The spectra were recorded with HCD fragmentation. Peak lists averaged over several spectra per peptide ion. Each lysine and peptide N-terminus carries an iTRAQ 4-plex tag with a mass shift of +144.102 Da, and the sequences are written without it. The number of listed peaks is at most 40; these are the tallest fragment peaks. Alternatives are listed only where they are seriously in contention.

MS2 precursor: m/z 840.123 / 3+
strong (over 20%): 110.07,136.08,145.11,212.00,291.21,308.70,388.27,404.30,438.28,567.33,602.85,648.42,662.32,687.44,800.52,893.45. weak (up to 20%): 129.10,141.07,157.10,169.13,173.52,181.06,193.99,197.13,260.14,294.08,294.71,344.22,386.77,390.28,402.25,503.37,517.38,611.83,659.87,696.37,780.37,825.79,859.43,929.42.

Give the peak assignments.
{"136.08": "immonium Y", "145.11": "tag ion", "291.21": "y1", "308.70": "b3^2", "344.22": "b4^2", "438.28": "y2", "567.33": "y3", "602.85": "b9^2", "659.87": "b10^2", "687.44": "b4", "696.37": "y4", "800.52": "b5", "859.43": "y5"}

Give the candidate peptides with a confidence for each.
  KAQAIFGEANLDLYEEFK, 0.99

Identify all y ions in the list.
y1, y2, y3, y4 and y5.

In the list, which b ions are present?
b3, b4, b5, b9 and b10.